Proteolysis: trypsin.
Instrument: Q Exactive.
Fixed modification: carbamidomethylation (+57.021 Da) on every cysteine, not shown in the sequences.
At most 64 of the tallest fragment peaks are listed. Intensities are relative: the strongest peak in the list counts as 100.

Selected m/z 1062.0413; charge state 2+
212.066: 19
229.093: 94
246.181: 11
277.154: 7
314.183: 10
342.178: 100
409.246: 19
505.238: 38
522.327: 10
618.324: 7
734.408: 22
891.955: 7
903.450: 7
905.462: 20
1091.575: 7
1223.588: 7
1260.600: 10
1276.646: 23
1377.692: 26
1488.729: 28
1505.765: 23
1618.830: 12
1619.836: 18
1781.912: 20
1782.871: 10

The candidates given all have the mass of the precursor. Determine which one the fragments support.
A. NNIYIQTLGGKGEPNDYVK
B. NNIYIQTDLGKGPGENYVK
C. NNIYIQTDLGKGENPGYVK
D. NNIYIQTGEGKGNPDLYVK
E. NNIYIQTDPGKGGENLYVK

Choice D, NNIYIQTGEGKGNPDLYVK.

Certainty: confident, 99%
Fragment annotation: 246.181 [y2] | 409.246 [y3] | 522.327 [y4] | 734.408 [y6] | 905.462 [y8] | 1276.646 [y12] | 1377.692 [y13] | 1505.765 [y14] | 1618.830 [y15] | 1781.912 [y16] | 229.093 [b2] | 342.178 [b3] | 505.238 [b4] | 618.324 [b5] | 1488.729 [y14-NH3] | 212.066 [b2-NH3] | 314.183 [a3] | 277.154 [internal IY] | 1619.836 [y15+i]